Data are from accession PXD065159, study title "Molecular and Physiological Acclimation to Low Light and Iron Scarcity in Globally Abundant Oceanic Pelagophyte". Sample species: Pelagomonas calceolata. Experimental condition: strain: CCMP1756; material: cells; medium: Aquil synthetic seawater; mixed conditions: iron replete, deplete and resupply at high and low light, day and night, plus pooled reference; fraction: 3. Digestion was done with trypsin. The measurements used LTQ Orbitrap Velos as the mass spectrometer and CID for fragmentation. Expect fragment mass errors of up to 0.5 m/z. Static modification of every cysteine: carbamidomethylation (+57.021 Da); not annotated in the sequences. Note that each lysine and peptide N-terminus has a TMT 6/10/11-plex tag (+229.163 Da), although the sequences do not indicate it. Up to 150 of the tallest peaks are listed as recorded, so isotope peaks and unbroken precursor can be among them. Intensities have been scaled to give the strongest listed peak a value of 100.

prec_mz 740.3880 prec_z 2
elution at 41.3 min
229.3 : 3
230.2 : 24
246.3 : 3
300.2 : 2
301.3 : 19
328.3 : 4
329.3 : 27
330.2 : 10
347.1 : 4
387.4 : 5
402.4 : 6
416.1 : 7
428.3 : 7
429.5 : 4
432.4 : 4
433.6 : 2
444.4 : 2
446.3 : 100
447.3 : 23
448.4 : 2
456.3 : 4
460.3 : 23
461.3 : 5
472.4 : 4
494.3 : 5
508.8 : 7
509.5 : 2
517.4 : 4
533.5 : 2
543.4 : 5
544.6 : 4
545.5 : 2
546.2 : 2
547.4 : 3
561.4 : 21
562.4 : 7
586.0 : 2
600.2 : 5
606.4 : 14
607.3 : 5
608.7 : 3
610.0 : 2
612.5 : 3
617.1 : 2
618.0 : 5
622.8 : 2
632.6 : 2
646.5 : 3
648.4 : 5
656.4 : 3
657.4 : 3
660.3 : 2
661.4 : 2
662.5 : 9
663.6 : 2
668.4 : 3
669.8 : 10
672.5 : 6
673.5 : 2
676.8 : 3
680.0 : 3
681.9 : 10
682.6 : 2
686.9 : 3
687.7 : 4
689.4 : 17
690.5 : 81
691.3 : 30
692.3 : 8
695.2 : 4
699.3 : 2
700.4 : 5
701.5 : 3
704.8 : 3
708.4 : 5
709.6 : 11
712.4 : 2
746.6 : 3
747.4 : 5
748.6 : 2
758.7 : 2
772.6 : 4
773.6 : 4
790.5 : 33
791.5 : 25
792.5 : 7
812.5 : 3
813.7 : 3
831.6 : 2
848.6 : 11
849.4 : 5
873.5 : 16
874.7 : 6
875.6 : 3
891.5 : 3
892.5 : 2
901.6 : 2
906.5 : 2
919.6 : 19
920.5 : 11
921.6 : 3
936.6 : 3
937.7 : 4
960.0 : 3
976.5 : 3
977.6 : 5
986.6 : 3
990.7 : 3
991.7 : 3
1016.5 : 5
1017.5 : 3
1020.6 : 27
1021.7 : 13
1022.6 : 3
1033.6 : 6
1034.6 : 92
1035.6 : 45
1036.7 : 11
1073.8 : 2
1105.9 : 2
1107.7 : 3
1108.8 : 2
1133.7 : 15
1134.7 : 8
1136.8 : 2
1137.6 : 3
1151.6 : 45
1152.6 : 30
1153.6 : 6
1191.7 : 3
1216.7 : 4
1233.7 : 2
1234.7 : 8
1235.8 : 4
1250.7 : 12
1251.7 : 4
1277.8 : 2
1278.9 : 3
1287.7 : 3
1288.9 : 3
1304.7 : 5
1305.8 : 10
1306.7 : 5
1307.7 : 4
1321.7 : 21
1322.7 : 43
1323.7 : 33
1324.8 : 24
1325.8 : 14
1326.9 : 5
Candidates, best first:
  VMTETGADVTAR (99%)
Modified residues: only the fixed ones
Elemental formula: C58[13C]4H107N16[15N]O22S
Monoisotopic mass: 1478.7602 Da
Matched intensity: 55%
Backbone bonds with an ion: 9 of 11
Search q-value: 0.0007
Order not fixed by the main ion series: T3-E4, A7-D8
Annotation: 246.3: y2 +AR, 446.3: y4 +VT, 689.4: y7 +GAD, 790.5: y8 +T, 1020.6: y10 +TE, 1151.6: y11 +M, 460.3: b2 +VM, 690.5: b4 +TE, 791.5: b5 +T, 848.6: b6 +G, 1034.6: b8 +AD, 1133.7: b9 +V, 1234.7: b10 +T, 1305.8: b11 +A, 428.3: y4-H2O, 1016.5: b8-H2O, 1216.7: b10-H2O, 1287.7: b11-H2O, 301.3: a1, 432.4: a2, 662.5: a4, 329.3: b1 or y3-H2O, 561.4: y5 or b3, 919.6: y9 or b7, 447.3: y4 isotope, 461.3: b2 isotope, 792.5: b5 isotope, 849.4: b6 isotope, 1017.5: b8-H2O isotope, 1021.7: y10 isotope, 1035.6: b8 isotope, 1134.7: b9 isotope, 1152.6: y11 isotope, 1235.8: b10 isotope, 1288.9: b11-H2O isotope, 1306.7: b11 isotope